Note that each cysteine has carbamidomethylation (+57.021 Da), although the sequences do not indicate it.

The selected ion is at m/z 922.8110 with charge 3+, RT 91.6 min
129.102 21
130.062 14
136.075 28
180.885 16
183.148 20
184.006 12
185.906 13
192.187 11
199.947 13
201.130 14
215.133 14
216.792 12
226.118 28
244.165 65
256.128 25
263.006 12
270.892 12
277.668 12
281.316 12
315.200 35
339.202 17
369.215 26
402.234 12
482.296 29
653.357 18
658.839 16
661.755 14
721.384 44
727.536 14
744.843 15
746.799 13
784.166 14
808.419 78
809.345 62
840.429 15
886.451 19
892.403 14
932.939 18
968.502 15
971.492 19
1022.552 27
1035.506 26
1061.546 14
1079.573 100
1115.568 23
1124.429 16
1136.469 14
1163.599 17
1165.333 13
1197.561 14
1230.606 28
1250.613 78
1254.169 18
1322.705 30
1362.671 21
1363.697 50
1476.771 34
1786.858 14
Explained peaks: y2+ +PK = 244.165, y3+ +A = 315.200, y7+ = 721.384, y8+ +S = 808.419, y10+ +TL = 1022.552, y11+ +G = 1079.573, y14+ +SGV = 1322.705, b3+ +GAP = 226.118, b4+ +I = 339.202, b8+ = 653.357, b11+ +SDL = 968.502, b12+ +F = 1115.568, b13+ +D = 1230.606, y1-H2O+ = 129.102, y11-H2O+ = 1061.546, Y immonium = 136.075
Interpretation: GAPIGSGLSDLFDLTSGVGTLSGSYVAPK
Estimated confidence: fairly high
Theoretical neutral mass: 2765.4123 Da
Source protein: AP-1 complex subunit beta-1 (AP1B1, Q10567)
Protein positions: 692-720
Species: Homo sapiens
Neutral mass: 2765.411 Da

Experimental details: The sample was sourced from Homo sapiens. How were the ions fragmented? By HCD.